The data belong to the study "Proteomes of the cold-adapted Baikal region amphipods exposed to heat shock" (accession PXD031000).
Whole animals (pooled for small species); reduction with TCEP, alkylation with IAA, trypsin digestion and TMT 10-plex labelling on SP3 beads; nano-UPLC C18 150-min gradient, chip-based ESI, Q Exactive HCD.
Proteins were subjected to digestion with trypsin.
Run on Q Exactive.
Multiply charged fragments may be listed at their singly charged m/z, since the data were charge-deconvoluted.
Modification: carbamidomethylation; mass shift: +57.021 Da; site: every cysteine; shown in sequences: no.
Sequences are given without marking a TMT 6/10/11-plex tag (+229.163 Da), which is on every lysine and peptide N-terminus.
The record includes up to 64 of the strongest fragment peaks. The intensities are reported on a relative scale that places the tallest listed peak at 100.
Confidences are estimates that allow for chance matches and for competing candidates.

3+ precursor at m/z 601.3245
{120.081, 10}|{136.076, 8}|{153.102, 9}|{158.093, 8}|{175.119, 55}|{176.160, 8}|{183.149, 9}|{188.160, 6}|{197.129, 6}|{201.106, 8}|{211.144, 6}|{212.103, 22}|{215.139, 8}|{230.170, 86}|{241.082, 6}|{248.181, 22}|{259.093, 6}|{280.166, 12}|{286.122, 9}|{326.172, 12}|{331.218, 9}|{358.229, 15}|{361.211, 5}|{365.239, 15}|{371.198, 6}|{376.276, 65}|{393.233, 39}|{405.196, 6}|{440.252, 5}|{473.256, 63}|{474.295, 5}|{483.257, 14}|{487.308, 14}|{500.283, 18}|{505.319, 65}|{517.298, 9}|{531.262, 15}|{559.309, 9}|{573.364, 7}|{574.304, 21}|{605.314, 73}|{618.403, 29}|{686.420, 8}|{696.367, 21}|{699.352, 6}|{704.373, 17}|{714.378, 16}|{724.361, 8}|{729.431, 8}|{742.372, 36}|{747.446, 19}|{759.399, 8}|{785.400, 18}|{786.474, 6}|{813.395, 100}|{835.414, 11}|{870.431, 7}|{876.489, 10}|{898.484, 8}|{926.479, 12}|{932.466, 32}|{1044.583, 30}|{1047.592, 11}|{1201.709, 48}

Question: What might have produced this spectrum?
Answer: {"QDEPNIEELEK": "confident, 99%"}

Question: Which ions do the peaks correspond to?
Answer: 230.17 -> tag ion | 358.23 -> b1 | 376.28 -> y1 | 473.26 -> b2 | 487.31 -> y2-H2O | 505.32 -> y2 | 574.30 -> a3 | 618.40 -> y3 | 699.35 -> b4 | 729.43 -> y4-H2O | 747.45 -> y4 | 785.40 -> a5 | 813.40 -> b5 | 876.49 -> y5 | 898.48 -> a6 | 926.48 -> b6

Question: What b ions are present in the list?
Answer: b1, b2, b4, b5 and b6.

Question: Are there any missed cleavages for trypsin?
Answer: Missed sites: 0.

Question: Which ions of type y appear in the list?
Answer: y1, y2, y3, y4 and y5.